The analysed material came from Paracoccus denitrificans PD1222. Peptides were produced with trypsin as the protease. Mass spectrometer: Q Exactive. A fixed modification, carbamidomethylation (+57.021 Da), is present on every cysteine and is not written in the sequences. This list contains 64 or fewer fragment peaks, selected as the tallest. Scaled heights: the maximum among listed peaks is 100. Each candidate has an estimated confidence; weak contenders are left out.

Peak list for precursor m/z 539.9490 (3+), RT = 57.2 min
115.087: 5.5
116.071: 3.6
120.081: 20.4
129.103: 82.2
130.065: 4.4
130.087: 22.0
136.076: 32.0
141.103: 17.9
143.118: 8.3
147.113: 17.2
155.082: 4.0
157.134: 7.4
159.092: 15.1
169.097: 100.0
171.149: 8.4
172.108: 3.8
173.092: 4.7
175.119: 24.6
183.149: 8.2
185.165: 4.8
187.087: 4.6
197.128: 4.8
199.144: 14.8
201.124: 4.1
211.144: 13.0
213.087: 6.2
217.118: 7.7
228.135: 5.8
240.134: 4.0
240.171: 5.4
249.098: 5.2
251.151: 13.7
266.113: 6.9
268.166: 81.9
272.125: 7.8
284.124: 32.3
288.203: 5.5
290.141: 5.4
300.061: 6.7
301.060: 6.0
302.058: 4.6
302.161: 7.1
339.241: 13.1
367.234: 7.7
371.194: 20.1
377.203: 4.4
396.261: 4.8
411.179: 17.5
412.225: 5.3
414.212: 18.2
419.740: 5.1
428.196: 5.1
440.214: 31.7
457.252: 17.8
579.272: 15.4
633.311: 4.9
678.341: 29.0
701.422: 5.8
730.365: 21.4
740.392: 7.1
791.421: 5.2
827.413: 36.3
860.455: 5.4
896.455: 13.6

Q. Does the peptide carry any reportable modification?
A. No reportable modification.

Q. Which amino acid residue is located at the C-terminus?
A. That is lysine (K).

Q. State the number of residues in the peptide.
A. 14 residues.

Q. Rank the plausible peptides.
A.
1. HICPAVLPPDIEEK - 99%

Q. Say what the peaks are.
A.
  147.113 y1
  633.311 y5
  730.365 y6
  827.413 y7
  414.212 y7++
  251.151 b2
  411.179 b3
  579.272 b5
  290.141 b5++
  678.341 b6
  791.421 b7
  129.103 y1-H2O
  130.087 y1-NH3
  268.166 internal PAV
  428.196 internal CPAV

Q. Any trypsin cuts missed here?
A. Zero missed sites.

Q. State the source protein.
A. D-alanine--D-alanine ligase (ddl, A1B4Q0), residues 214 to 227.

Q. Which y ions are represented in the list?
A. y1, y5, y6 and y7.